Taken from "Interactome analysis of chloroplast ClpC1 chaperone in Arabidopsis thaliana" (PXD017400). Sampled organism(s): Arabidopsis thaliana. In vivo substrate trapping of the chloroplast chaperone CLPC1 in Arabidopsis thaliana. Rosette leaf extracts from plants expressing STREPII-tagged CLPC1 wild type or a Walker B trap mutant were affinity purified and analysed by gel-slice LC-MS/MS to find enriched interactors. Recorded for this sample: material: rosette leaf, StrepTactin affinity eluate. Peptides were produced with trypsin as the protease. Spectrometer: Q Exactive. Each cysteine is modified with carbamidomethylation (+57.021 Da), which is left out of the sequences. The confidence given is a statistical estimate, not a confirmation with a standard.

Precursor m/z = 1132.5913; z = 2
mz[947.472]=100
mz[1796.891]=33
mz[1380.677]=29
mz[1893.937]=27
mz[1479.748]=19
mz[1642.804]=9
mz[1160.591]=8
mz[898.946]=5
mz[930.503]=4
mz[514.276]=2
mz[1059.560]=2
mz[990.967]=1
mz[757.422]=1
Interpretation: LIGSPPGYVGYTEGGQLTEAVR
Confidence: 90%
Modifications: none
Theoretical neutral mass: 2263.1485 Da
Precursor error: +8.6 ppm
Measured neutral mass: 2263.168 Da
Order not fixed by the main ion series: L1-S4, P6-G7, G10-Y11, T12-E13, G14-R22
Identified fragments: 947.47: y18^2; 1796.89: y17; 1380.68: y13; 1893.94: y18; 1479.75: y14; 1642.80: y15; 1160.59: y11; 898.95: y17^2; 930.50: y9